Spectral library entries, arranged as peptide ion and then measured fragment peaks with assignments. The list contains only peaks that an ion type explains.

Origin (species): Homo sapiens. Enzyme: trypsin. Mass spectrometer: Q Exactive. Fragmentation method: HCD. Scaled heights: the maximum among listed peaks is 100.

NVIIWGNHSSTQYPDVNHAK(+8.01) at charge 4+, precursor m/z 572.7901
101.0718 10 imm. Q
110.0720 14 imm. H
136.0762 79 imm. Y
137.1170 4 y(1)-H2O
159.0923 15 imm. W
186.1244 100 a(2)
214.1194 42 b(2)
226.1644 4 y(2)
327.2037 11 b(3)
363.2242 7 y(3)
394.7130 25 y(7)++
477.2685 6 y(4)
563.2615 7 internal-PDVNH
576.3372 16 y(5)
634.2963 9 internal-PDVNHA
691.3626 13 y(6)
788.4178 64 y(7)
916.4216 5 y(16)-NH3++
924.9330 12 y(16)++
951.4821 10 y(8)
Confidence in the match: 0.99

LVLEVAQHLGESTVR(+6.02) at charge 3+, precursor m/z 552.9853
101.0713 6 imm. Q
102.0555 2 imm. E
110.0717 12 imm. H
171.1135 3 internal-VA
181.1392 10 y(1)
185.1650 100 a(2)
200.1031 2 internal-AQ
201.1235 5 internal-TV
213.1599 46 b(2)
215.1393 14 internal-LE-CO
229.1184 3 internal-EV
243.1341 31 internal-LE
251.1502 4 internal-HL
299.1711 3 y(5)++
300.1555 2 internal-EVA
326.2440 3 b(3)
337.1612 4 internal-AQH
342.2022 13 internal-VLE
413.2394 4 internal-LEVA
436.2296 2 internal-VAQH
450.2467 2 internal-AQHL
452.7518 18 y(8)++
468.2877 9 y(4)
507.7747 7 y(9)-H2O++
508.2701 9 y(9)-NH3++
516.7802 3 y(9)++
593.3178 2 y(11)-NH3++
597.3287 4 y(5)
601.8328 24 y(11)++
654.3513 45 y(6)
657.3484 7 y(12)-H2O++
657.8491 8 y(12)-H2O++ isotope
666.3546 16 y(12)++
714.3847 3 y(13)-NH3++
722.8961 37 y(13)++
767.4360 32 y(7)
772.4294 4 y(14)++
887.4634 2 y(8)-NH3
904.4953 31 y(8)
1032.5518 13 y(9)
1103.5930 12 y(10)
1202.6597 5 y(11)
Confidence in the match: 0.99

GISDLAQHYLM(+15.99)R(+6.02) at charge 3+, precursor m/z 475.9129
101.0714 4 imm. Q
110.0718 9 imm. H
136.0761 2 imm. Y
143.1182 100 a(2)
157.1338 2 internal-LA-CO
171.1131 14 b(2)
175.0724 3 internal-SD-CO
181.1393 6 y(1)
185.1290 3 internal-LA
201.1240 3 internal-IS
203.0668 7 internal-SD
229.1185 3 internal-DL
264.1768 3 y(2)-CH4SO
316.1504 14 internal-ISD
328.1739 3 y(2)
337.1609 2 internal-AQH
339.1949 4 y(5)-CH4SO++
371.1945 5 y(5)++
377.2610 4 y(3)-CH4SO
387.1880 5 internal-SDLA
426.7132 4 y(6)-NH3++
438.7440 4 y(7)-CH4SO++
441.2611 4 y(3)
470.7430 6 y(7)++
495.2844 7 y(8)-CH4SO++
527.2844 7 y(8)++
540.3246 10 y(4)-CH4SO
552.7973 2 y(9)-CH4SO++
584.7983 2 y(9)++
585.3001 2 y(9)++ isotope
596.3149 13 y(10)-CH4SO++
604.3226 8 y(4)
628.3141 15 y(10)++
677.3842 16 y(5)-CH4SO
741.3821 10 y(5)
805.4444 11 y(6)-CH4SO
869.4437 5 y(6)
876.4797 8 y(7)-CH4SO
940.4760 3 y(7)
Confidence in the match: 0.99

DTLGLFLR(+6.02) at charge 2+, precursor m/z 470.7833
120.0812 8 imm. F
143.1184 18 internal-LG-CO
164.1132 3 y(1)-NH3
171.1132 5 internal-LG
181.1396 19 y(1)
187.1447 8 internal-TL-CO
189.0876 33 a(2)
197.1294 1 internal-TL-H2O
199.0720 12 b(2)-H2O
215.1401 2 internal-TL
217.0825 24 b(2)
233.1665 4 internal-LF-CO
261.1602 3 internal-LF
277.1971 6 y(2)-NH3
284.1971 2 internal-LGL
294.2239 6 y(2)
312.1553 8 b(3)-H2O
318.1819 5 internal-GLF
369.1775 1 b(4)-H2O
387.1906 2 b(4)
424.2650 6 y(3)-NH3
431.2664 2 internal-LGLF
441.2935 20 y(3)
554.3769 13 y(4)
594.3720 2 y(5)-NH3
611.3986 100 y(5)
707.4613 1 y(6)-NH3
724.4824 46 y(6)
Confidence in the match: 0.99

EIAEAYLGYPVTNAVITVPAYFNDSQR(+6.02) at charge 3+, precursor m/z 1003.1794
136.0761 4 imm. Y
141.1025 3 internal-PA-CO
169.0978 5 internal-PA
169.1347 2 internal-PV-CO
181.1395 3 y(1)
197.1293 5 internal-PV
201.0874 7 internal-AE
215.1401 6 a(2)
216.0987 3 internal-TN
243.1347 5 b(2)
272.1248 7 internal-AEA
280.1668 3 internal-PVT-H2O
287.1354 4 internal-TNA
296.1629 3 b(3)-H2O
298.1757 2 internal-PVT
314.1726 4 b(3)
396.2312 10 y(3)
412.2214 5 internal-PVTN
425.2045 4 b(4)-H2O
443.2154 4 b(4)
483.2585 11 internal-PVTNA
496.2396 5 b(5)-H2O
511.2613 3 y(4)
514.2506 6 b(5)
552.2660 12 y(9)++
582.3254 10 internal-PVTNAV
649.3259 3 a(6)
659.3062 4 b(6)-H2O
677.3145 9 b(6)
772.3763 6 y(6)
790.3983 7 b(7)
847.4230 6 b(8)
935.4373 7 y(7)
1006.4681 4 y(8)
1010.4855 10 b(9)
1086.4989 5 y(9)-NH3
1103.5245 100 y(9)
1202.5913 7 y(10)
1303.6392 12 y(11)
1416.7251 9 y(12)
1492.7310 3 b(14)
1493.7261 3 b(14) isotope
Confidence in the match: 0.99

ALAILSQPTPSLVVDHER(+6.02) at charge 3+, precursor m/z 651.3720
101.0717 46 imm. Q
110.0720 28 imm. H
157.1341 82 a(2)
171.1131 20 internal-PT-CO
173.1292 28 internal-LS-CO
181.1398 21 y(1)
185.0929 10 internal-PS
185.1290 100 b(2)
199.1085 22 internal-PT
199.1818 12 internal-IL-CO
201.1240 25 internal-LS
216.0981 25 internal-SQ
227.1768 11 internal-IL
256.1666 77 b(3)
298.2133 16 internal-LAI
341.2565 22 a(4)
369.2521 30 b(4)
447.2437 33 y(3)
529.2919 57 y(9)++
562.2695 11 y(4)
628.3445 32 y(11)++
661.3402 23 y(5)
683.3603 13 y(12)-H2O++
683.8683 18 y(12)-NH3++
760.4032 16 y(6)
873.4850 10 y(7)
960.5091 9 y(8)
1057.5778 59 y(9)
1255.6754 56 y(11)
Confidence in the match: 0.99